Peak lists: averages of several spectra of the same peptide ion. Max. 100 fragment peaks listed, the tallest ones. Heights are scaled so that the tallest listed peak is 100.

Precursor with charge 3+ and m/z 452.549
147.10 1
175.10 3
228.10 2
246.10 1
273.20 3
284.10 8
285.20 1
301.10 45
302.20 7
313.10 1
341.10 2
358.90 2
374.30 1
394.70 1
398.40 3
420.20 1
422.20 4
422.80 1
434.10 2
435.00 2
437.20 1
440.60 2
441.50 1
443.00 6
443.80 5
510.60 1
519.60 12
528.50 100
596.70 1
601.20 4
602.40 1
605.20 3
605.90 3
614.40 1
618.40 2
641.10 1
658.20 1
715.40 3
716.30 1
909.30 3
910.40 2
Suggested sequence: YHPDKNPNAGDK
Reliability: firm
Elemental formula: C58H86N18O20 | Monoisotopic mass: 1354.6266 Da | Intensity explained: 74% | Source protein: Mitochondrial protein import protein mas5 (mas5, O74752)
Peak annotations: 273.20 [a2], 284.10 [b2-NH3], 301.10 [b2 or y6++], 422.20 [y8++], 519.60 [b9++ or y10-H2O++], 528.50 [y10++], 601.20 [y6], 605.20 [b11++], 715.40 [y7], 716.30 [y7 iso1]

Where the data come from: Derived from Schizosaccharomyces pombe. The technique used to fragment the peptides was CID. Low-resolution MS/MS; allow 0.5 m/z on fragment masses.